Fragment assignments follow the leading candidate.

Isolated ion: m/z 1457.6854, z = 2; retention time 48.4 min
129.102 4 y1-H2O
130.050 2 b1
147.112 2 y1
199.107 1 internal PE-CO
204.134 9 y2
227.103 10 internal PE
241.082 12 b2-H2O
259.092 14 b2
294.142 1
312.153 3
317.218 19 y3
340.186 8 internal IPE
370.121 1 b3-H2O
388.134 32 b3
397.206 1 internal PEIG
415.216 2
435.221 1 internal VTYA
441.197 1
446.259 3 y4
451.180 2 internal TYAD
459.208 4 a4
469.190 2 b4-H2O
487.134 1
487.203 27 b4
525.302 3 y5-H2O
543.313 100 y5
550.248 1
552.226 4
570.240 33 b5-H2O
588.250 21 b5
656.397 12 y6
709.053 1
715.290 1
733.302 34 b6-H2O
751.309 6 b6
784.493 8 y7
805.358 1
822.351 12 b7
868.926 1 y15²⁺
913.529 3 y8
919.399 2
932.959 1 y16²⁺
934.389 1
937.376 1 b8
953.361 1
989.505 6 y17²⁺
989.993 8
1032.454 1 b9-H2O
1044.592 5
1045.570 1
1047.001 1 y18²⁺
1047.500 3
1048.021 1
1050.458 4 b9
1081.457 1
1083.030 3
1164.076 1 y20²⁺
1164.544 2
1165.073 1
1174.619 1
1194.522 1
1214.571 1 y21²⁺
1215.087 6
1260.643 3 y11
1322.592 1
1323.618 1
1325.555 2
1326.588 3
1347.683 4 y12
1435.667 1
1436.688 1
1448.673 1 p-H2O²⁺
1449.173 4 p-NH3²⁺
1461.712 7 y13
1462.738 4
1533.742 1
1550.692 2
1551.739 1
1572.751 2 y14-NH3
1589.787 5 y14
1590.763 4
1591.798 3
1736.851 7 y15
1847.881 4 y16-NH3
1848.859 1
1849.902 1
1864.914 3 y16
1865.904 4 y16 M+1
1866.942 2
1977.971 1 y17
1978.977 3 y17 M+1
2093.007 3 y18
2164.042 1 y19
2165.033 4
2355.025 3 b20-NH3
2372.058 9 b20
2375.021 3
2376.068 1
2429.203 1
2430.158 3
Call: [Acetyl]-SEEVTYADLQFQNSSEMEKIPEIGK
Match confidence: 0.99
Mods: acetylation on the N-terminus; Organism: Homo sapiens; Order not shown by the fragments: S15-M17

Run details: In terms of species, the sample is from Homo sapiens. The peptides come from proteins digested with trypsin. Fragmentation was done with HCD.